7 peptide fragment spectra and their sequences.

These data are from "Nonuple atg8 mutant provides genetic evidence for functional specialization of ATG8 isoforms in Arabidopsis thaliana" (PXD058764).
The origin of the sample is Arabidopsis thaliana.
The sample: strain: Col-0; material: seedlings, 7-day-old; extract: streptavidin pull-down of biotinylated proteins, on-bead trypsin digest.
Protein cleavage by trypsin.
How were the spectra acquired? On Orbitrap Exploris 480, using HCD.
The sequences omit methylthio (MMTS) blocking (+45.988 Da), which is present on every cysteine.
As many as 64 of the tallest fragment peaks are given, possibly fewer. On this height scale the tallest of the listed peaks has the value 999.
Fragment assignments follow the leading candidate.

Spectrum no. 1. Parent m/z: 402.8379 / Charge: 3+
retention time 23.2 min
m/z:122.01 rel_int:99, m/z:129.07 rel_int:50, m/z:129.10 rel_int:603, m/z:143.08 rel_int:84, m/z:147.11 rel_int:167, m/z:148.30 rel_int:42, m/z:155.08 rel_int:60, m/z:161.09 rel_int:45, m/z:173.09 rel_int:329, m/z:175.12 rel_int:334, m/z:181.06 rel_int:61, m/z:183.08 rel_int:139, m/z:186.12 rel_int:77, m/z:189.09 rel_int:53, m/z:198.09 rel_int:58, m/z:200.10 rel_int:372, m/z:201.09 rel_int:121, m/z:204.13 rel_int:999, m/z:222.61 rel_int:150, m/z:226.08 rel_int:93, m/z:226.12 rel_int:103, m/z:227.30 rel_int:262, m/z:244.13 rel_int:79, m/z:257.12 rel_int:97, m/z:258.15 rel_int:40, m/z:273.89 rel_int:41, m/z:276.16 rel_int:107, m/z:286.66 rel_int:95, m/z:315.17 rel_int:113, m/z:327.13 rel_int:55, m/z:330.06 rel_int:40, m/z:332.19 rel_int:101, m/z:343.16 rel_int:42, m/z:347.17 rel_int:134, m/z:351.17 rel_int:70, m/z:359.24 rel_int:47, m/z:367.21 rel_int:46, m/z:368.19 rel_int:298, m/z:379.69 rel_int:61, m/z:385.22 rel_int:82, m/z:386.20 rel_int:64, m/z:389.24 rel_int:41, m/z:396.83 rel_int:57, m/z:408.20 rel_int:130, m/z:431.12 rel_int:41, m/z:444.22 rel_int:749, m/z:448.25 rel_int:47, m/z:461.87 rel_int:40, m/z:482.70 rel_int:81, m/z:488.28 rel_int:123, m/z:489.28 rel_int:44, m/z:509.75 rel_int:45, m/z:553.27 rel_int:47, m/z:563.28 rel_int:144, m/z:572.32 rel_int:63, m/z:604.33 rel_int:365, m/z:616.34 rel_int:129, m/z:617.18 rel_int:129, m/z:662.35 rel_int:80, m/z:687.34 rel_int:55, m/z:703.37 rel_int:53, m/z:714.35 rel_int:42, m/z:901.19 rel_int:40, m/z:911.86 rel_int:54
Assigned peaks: 175.12 y1, 347.17 y3, 444.22 y4, 222.61 y4(2+), 572.32 y5, 286.66 y5(2+), 687.34 y6, 379.69 y7(2+), 408.20 y8(2+), 482.70 y9(2+), 226.08 b2-NH3, 431.12 b4-H2O, 617.18 b6-H2O, 396.83 prec-H2O(3+), 315.17 int ADK
Leading candidate: QNCGADKPGDR, probability 99%
Monoisotopic mass: 1205.4917 Da
Explained intensity: 27%
Order taken from the database: Q1-N2, G9-D10

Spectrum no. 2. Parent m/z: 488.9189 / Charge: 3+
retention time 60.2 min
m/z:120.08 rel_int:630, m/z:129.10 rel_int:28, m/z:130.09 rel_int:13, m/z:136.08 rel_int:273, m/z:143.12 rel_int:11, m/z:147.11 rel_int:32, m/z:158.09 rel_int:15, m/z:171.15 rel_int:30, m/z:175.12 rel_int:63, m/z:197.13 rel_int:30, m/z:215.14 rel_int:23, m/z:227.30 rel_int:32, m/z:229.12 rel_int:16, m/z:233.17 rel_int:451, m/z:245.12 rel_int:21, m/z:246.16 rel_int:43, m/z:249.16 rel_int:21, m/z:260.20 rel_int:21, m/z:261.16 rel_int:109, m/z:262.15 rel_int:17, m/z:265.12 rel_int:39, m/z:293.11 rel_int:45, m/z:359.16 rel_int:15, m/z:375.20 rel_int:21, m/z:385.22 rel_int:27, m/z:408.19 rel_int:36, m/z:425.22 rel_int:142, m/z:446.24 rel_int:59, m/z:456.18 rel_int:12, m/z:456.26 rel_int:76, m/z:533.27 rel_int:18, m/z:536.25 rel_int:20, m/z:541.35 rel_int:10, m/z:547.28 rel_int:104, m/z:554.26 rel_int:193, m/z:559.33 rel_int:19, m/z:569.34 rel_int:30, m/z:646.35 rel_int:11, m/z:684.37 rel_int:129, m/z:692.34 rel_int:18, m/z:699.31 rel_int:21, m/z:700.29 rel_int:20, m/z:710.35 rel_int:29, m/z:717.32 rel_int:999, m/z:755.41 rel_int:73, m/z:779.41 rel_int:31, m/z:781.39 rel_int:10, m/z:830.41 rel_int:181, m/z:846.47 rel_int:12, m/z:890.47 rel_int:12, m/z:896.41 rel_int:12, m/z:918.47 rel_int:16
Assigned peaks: 175.12 y1, 246.16 y2, 375.20 y3, 446.24 y4, 547.28 y5, 710.35 y6, 781.39 y7, 896.41 y8, 385.22 b3, 456.26 b4, 569.34 b5, 684.37 b6, 755.41 b7, 918.47 b8, 158.09 y1-NH3, 692.34 y6-H2O, 541.35 a5, 890.47 a8, 136.08 imm Y
Leading candidate: RLDAIDAYTAEAR, probability 99%
Monoisotopic mass: 1463.7369 Da
Explained intensity: 24%
Order taken from the database: R1-D3

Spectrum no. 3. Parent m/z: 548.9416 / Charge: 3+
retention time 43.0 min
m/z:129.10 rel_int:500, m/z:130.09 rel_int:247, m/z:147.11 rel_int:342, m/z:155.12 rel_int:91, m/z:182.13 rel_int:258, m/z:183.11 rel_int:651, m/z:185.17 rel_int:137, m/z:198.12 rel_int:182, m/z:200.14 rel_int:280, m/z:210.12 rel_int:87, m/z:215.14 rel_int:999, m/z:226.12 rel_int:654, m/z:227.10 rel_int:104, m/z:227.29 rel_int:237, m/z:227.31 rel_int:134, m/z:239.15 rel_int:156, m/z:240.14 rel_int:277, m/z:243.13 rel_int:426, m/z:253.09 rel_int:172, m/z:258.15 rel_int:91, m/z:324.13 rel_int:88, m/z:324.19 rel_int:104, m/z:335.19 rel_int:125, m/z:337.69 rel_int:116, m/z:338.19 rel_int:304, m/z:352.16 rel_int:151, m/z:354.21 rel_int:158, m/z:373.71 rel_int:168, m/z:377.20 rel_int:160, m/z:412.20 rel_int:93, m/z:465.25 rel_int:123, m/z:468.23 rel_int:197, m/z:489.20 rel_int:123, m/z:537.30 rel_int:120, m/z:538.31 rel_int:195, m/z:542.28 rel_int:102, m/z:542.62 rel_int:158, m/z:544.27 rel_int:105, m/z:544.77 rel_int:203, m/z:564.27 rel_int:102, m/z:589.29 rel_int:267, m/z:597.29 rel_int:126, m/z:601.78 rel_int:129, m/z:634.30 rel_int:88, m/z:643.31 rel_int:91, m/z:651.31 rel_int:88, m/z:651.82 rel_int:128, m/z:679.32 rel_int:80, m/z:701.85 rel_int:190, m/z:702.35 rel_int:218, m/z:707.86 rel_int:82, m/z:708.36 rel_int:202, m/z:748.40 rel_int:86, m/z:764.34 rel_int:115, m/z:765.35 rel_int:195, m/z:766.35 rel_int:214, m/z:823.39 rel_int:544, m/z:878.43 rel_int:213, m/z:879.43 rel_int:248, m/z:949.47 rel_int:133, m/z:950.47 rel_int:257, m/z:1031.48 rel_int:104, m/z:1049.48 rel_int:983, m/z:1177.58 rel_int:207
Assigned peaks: 147.11 y1, 335.19 y3, 597.29 y5, 823.39 y7, 412.20 y7(2+), 1049.48 y9, 1177.58 y10, 589.29 y10(2+), 701.85 y12(2+), 468.23 y12(3+), 243.13 b2, 129.10 y1-H2O, 130.09 y1-NH3, 1031.48 y9-H2O, 215.14 a2, 354.21 int PQK, 489.20 int PEFD, 702.35 y12(2+) M+1
Leading candidate: IEPQKPEPEFDSTK, probability 99%
Monoisotopic mass: 1643.8043 Da
Explained intensity: 42%
Order taken from the database: I1-E2, P3-Q4, P6-E7, P8-E9, F10-D11, S12-T13

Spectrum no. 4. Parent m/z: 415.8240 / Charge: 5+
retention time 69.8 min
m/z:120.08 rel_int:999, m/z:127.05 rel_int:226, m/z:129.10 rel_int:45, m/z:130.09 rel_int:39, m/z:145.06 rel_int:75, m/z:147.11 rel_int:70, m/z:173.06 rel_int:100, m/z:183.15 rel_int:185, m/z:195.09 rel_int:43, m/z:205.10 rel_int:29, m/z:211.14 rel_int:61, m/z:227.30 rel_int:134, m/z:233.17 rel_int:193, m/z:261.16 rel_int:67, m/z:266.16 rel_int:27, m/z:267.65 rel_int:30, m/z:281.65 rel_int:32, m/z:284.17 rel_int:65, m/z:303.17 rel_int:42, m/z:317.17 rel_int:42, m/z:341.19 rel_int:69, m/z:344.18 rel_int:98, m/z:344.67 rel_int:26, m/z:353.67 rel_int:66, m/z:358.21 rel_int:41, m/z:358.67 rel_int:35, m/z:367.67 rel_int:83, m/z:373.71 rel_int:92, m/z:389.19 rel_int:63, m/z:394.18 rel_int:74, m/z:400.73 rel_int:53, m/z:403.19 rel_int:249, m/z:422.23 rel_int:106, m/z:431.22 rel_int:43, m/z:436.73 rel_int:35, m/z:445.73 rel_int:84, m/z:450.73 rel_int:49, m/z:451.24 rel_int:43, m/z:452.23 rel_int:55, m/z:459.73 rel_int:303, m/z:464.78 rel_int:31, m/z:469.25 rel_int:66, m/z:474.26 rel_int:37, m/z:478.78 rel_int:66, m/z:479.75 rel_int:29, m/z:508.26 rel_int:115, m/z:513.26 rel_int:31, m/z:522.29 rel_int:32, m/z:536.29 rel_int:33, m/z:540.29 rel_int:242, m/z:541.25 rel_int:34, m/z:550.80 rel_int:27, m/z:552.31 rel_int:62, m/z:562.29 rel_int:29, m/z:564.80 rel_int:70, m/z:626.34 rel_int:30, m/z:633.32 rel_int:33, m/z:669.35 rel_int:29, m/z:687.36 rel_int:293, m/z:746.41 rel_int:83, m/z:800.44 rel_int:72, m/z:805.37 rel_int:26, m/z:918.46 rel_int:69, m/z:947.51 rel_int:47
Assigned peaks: 147.11 y1, 284.17 y2, 341.19 y3, 469.25 y4, 540.29 y5, 687.36 y6, 344.18 y6(2+), 800.44 y7, 400.73 y7(2+), 947.51 y8, 474.26 y8(2+), 173.06 b2, 367.67 b8(2+), 805.37 b9, 403.19 b9(2+), 918.46 b10, 459.73 b10(2+), 508.26 b11(2+), 564.80 b12(2+), 536.29 b16(3+), 129.10 y1-H2O, 130.09 y1-NH3, 266.16 y2-H2O, 451.24 y4-H2O, 452.23 y4-NH3, 522.29 y9-NH3(2+), 358.67 b8-H2O(2+), 394.18 b9-H2O(2+), 450.73 b10-H2O(2+), 145.06 a2, 183.15 int LP-CO, 195.09 int GH, 211.14 int LP, 233.17 int IF-CO, 261.16 int IF, 358.21 int PIF, 120.08 imm F
Leading candidate: GDGGGRPHALPIFLFAQGHK, probability 99%
Monoisotopic mass: 2074.0861 Da
Explained intensity: 73%
Order taken from the database: G1-D2, G3-H8

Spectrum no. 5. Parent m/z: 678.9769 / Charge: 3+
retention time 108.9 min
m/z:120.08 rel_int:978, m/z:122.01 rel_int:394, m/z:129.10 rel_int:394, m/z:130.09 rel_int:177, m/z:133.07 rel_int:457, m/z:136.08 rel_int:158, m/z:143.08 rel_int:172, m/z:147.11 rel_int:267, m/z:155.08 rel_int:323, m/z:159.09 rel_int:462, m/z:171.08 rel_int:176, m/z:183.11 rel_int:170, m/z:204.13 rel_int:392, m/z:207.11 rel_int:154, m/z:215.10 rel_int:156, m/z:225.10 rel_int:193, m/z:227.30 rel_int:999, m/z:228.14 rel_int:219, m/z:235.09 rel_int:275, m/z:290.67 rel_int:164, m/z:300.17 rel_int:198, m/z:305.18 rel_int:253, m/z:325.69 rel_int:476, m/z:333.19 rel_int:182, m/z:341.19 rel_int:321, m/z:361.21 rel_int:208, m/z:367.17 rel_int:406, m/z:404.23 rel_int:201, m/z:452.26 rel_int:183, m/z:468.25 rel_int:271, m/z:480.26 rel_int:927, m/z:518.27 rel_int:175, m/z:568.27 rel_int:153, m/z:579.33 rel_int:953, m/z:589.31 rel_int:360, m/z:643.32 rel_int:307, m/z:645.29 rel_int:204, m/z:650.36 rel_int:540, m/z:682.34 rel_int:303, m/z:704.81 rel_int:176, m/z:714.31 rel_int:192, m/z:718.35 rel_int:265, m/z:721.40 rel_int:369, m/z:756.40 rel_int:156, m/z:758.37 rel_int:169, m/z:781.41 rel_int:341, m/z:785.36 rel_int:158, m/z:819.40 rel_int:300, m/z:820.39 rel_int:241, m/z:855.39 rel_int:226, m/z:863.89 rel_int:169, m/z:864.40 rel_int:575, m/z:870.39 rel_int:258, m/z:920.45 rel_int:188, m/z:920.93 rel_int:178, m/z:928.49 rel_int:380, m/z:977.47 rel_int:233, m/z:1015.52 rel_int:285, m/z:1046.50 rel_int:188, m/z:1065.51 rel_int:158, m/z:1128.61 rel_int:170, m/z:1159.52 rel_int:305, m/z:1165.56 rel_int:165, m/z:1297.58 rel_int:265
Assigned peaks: 147.11 y1, 204.13 y2, 305.18 y3, 468.25 y4, 682.34 y6, 781.41 y7, 928.49 y8, 1015.52 y9, 129.10 y1-H2O, 130.09 y1-NH3, 122.01 a1, 120.08 imm F, 136.08 imm Y
Leading candidate: CGSDSSAPGVLSFVDVYTGK, probability 90%
Monoisotopic mass: 2033.9074 Da
Explained intensity: 24%
Order taken from the database: C1-L11, D15-V16

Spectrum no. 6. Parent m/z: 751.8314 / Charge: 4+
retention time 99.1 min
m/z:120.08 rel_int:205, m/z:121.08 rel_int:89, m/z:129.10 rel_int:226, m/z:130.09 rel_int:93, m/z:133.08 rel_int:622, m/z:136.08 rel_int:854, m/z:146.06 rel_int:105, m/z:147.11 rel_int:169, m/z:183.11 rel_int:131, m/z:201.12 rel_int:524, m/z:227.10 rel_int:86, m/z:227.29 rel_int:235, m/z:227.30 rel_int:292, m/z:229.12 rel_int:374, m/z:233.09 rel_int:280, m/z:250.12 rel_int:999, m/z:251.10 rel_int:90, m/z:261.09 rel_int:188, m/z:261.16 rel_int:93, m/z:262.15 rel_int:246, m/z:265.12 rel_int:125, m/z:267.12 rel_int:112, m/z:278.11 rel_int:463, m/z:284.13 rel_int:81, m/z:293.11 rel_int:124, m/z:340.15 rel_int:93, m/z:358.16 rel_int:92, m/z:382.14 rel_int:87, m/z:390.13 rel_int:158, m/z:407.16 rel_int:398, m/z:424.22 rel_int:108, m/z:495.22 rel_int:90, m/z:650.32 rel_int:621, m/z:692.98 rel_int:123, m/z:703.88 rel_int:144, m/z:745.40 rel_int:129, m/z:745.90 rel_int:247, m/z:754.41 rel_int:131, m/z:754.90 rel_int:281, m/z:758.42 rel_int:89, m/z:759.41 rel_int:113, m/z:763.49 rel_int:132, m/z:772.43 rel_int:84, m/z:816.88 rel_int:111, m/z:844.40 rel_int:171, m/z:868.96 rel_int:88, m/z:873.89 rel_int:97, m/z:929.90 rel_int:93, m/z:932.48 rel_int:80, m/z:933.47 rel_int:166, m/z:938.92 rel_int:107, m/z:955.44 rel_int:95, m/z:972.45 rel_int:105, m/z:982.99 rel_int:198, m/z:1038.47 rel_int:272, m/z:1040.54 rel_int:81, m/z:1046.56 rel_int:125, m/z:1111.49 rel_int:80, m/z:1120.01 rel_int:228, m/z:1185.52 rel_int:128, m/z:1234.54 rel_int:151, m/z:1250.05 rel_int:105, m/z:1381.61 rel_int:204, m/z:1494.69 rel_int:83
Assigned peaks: 147.11 y1, 261.16 y2, 424.22 y3, 650.32 y5, 844.40 y7, 972.45 y8, 1234.54 y10, 1381.61 y11, 1494.69 y12, 873.89 y14(2+), 1038.47 y17(2+), 1120.01 y18(2+), 1185.52 y19(2+), 1250.05 y20(2+), 278.11 b2, 407.16 b3, 129.10 y1-H2O, 130.09 y1-NH3, 955.44 y8-NH3, 929.90 y15-NH3(2+), 261.09 b2-NH3, 390.13 b3-NH3, 250.12 a2, 183.11 int SI-H2O, 201.12 int SI, 227.10 int PE, 229.12 int EV, 233.09 int YS-H2O, 251.10 int YS, 265.12 int YE-CO, 293.11 int YE, 340.15 int EVE-H2O, 358.16 int EVE, 382.14 int EDH, 495.22 int MYSI, 120.08 imm F, 136.08 imm Y
Leading candidate: NYEVEMYSIEDHLFCIQGHPEYNK, probability 99%
Monoisotopic mass: 3003.2878 Da
Explained intensity: 66%
Order taken from the database: N1-Y2, S8-E10, D11-H12, C15-I16, G18-H19, P20-E21

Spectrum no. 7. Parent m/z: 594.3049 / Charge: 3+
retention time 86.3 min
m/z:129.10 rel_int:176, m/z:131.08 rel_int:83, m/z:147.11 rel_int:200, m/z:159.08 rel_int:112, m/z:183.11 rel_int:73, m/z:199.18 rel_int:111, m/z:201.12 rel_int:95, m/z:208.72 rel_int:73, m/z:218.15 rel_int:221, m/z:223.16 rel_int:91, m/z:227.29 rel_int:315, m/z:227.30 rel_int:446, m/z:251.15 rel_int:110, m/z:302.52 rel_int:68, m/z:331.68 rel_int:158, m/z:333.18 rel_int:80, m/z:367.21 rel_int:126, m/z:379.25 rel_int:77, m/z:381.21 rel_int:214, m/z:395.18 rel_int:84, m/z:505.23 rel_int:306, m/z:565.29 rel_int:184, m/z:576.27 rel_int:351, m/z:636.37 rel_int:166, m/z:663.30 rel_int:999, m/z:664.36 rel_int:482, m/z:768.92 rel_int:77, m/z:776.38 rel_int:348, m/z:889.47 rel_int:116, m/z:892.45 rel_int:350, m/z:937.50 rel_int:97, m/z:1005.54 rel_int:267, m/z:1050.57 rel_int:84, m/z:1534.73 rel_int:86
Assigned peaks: 147.11 y1, 218.15 y2, 333.18 y3, 505.23 y5, 576.27 y6, 663.30 y7, 776.38 y8, 889.47 y9, 395.18 b3, 565.29 b5, 664.36 b6, 381.21 b7(2+), 892.45 b8, 1005.54 b9, 129.10 y1-H2O, 201.12 y2-NH3, 636.37 a6, 131.08 int SA-CO, 159.08 int SA, 223.16 int HL-CO, 251.15 int HL
Leading candidate: WAHLGVPMLISAGDDAK, probability 99%
Monoisotopic mass: 1779.8978 Da
Explained intensity: 74%
Order taken from the database: W1-H3, L4-G5, G13-D14